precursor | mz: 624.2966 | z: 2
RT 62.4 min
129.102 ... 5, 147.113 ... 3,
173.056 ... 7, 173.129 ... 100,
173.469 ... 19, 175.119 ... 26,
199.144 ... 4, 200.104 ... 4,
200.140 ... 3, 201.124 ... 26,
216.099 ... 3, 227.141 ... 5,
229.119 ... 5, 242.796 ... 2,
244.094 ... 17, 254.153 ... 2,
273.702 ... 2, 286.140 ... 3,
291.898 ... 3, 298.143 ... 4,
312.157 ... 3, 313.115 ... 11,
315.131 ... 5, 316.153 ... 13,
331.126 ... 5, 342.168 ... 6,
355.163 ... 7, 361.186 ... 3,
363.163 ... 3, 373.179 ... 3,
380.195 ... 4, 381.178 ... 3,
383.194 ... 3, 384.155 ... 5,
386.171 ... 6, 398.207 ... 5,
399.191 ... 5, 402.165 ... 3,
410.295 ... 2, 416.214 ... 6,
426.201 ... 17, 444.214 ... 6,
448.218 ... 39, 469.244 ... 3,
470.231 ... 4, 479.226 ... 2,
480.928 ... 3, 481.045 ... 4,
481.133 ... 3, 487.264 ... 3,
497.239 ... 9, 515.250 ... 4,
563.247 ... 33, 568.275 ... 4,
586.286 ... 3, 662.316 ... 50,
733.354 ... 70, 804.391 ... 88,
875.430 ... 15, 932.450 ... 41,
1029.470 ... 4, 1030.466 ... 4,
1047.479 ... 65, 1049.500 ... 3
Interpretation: SLDGAAAVDSADR (0.99)
Calculated mass: 1246.5790 Da
Precursor error: -0.2 ppm
Backbone bonds with an ion: 10 of 12
Taxon: Homo sapiens
Neutral mass: 1246.579 Da
Stretches of unproven order: S1-L2, A11-D12
Peaks accounted for: {"173.056": "int DG", "173.129": "a2", "175.119": "y1", "200.104": "int GAA", "201.124": "b2", "229.119": "int LD", "244.094": "int DGA", "286.140": "int LDG", "298.143": "b3-H2O", "315.131": "int DGAA", "316.153": "b3", "355.163": "b4-H2O", "361.186": "y3", "373.179": "b4", "416.214": "a5", "426.201": "b5-H2O", "444.214": "b5", "448.218": "y4", "497.239": "b6-H2O", "515.250": "b6", "563.247": "y5", "568.275": "b7-H2O", "586.286": "b7", "662.316": "y6", "733.354": "y7", "804.391": "y8", "875.430": "y9", "932.450": "y10", "1029.470": "y11-H2O", "1030.466": "y11-H2O iso1", "1047.479": "y11"}

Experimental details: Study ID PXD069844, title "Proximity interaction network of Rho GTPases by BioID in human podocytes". The specimen is from Homo sapiens. Experimental condition: material: immortalized podocytes, streptavidin pulldown; treatment: BioID bait Rac1; genotype: wild type. Proteins were cut into peptides with trypsin. Mass spectrometer used: Orbitrap Fusion.